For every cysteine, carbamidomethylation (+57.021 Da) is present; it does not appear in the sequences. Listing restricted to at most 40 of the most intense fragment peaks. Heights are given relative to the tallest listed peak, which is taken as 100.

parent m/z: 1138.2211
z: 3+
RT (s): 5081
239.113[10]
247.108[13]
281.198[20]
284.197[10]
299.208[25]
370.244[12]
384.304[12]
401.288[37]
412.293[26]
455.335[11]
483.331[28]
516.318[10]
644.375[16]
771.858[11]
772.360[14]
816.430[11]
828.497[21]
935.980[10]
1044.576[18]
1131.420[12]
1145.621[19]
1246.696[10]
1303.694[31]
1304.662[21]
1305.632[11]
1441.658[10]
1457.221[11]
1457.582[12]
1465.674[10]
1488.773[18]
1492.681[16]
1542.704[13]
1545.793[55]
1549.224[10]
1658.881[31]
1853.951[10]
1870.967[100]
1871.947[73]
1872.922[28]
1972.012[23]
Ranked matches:
* KAVLASMDNENMHTPDIGGQGTTSEAIQDIIR - firm, 99%
Chemical formula: C141H234N42O52S2
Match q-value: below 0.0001
Organism: Felis catus
Neutral mass: 3411.641 Da
Residues whose order the peaks leave open: K1-V3, S6-D8, N9-H13, P15-D16, G19-Q20, G21-T22, S24-E25, A26-I27, I30-R32
Identified fragments:
mz,ion
401.288,y3
516.318,y4
644.375,y5
828.497,y7
1044.576,y9
1145.621,y10
1303.694,y12
1488.773,y14
1545.793,y15
1658.881,y16
1870.967,y18
935.980,y18^2
1972.012,y19
1465.674,y27^2
299.208,b3
412.293,b4
483.331,b5
816.430,b8
1441.658,b13
1542.704,b14
771.858,b14^2
1853.951,y18-NH3
1492.681,y28-NH3^2
1549.224,y29-NH3^2
281.198,b3-H2O
455.335,a5
239.113,internal-HT
284.197,internal-AVL
772.360,b14^2 M+1

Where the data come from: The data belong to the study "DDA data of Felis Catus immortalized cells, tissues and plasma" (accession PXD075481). Sample from Felis catus. Conditions of this sample: material: brain tissue; health: healthy. The digest was prepared with trypsin. Spectra from Q Exactive HF, fragmentation method HCD.